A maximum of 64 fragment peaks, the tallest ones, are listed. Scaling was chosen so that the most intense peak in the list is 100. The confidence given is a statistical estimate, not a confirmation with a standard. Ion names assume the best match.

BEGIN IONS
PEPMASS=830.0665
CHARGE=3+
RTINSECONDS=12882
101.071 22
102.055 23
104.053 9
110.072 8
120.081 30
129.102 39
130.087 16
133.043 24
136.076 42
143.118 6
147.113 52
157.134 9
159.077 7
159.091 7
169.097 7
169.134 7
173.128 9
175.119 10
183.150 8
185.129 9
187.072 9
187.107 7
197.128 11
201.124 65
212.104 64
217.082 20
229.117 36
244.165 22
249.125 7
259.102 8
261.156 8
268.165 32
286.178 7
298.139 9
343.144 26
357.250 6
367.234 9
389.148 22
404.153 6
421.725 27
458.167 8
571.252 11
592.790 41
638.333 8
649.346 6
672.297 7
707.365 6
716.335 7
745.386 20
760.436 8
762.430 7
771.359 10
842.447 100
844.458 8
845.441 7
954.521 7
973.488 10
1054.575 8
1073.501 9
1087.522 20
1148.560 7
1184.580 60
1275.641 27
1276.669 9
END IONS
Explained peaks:
- 147.113: y1 +K
- 745.386: y6
- 842.447: y7 +P
- 421.725: y7++
- 973.488: y8 +M
- 1087.522: y9 +N
- 1184.580: y10 +P
- 592.790: y10++
- 649.346: y11++ +I
- 229.117: b2 +DL
- 389.148: b3 +C[Carbamidomethyl]
- 129.102: y1-H2O
- 130.087: y1-NH3
- 458.167: b4-H2O
- 571.252: b5-H2O
- 672.297: b6-H2O
- 771.359: b7-H2O
- 201.124: a2
- 159.077: int. GE-CO
- 169.097: int. VS-H2O
- 187.072: int. GE
- 187.107: int. VS
- 212.104: int. PN
- 343.144: int. PNM
- 101.071: immonium Q
- 102.055: immonium E
- 104.053: immonium M
- 133.043: immonium C(cam)
Top candidate: DLC[Carbamidomethyl]SITVSGEEIPNMPPEMQLK, fairly high
Modified residues: carbamidomethylation on C3; Formula: C105H174N26O37S3; Calculated mass: 2487.1695 Da; Matched intensity: 65%; Bonds covered: 9 of 21; Species: Homo sapiens; Residues the ladder does not order: D1-L2, S4-E11, P17-L21

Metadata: The sample was sourced from Homo sapiens. Conditions of this sample: material: cell line; strain: TOV112DR. Peptides were produced with trypsin as the protease. Fragmentation was carried out by HCD.